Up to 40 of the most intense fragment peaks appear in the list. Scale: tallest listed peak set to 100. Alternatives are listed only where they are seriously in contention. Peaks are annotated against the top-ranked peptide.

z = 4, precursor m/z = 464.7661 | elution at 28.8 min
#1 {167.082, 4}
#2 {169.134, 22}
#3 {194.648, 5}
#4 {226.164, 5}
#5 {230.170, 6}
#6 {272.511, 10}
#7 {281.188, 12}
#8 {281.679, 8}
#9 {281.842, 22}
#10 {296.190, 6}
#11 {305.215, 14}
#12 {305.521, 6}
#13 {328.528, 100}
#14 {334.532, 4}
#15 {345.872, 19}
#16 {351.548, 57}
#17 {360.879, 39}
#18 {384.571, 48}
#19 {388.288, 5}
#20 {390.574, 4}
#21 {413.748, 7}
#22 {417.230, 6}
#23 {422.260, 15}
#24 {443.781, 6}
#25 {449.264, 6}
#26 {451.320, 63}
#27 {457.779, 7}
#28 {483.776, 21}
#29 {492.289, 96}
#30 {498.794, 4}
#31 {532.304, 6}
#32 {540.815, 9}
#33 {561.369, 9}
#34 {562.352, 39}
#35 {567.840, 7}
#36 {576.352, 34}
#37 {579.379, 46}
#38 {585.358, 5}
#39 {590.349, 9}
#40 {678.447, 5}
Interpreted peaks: y1 (451.32); y1(2+) (226.16); y2 (579.38); y3 (678.45); b4(2+) (422.26); b4(3+) (281.84); b5(2+) (457.78); b5(3+) (305.52); y2-H2O (561.37); y2-NH3 (562.35); y2-NH3(2+) (281.68); b4-NH3(2+) (413.75); b5-NH3(2+) (449.26); b6-H3PO4(2+) (492.29); b7-H3PO4(2+) (540.82); b8-H3PO4(2+) (590.35); tag ion (305.22)
Best candidate: (+304.21)-RRPEAS(+79.97)PVQK(+304.21)
Reliability: 99%
Modifications: a TMTpro tag on the N-terminus, phosphorylation on S6 and a TMTpro tag on K10
Calculated mass: 1855.0326 Da
Precursor error: +1.4 ppm
Intensity explained: 46%
Cleavages seen: 5 of 9
Protein: MAP7 domain-containing protein 1 (MAP7D1, Q3KQU3)
Species: Homo sapiens
Measured neutral mass: 1855.035 Da

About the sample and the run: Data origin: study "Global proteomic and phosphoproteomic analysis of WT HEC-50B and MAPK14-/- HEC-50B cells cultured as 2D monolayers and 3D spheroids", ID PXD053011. The sample was sourced from Homo sapiens. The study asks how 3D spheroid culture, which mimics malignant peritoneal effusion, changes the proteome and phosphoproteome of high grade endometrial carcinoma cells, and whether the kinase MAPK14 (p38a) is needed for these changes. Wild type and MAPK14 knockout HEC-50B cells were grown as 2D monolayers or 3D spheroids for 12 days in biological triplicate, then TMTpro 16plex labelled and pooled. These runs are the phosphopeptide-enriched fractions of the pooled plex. Recorded for this sample: strain: HEC-50B; material: cells; time: 12 days culture; extract: phosphopeptides (Fe-NTA enrichment); mixed conditions: wild type and MAPK14 knockout, 2D monolayer and 3D spheroid; fraction: 3. The protease used was trypsin. Tandem mass spectra were obtained on Orbitrap Exploris 480 by means of HCD fragmentation.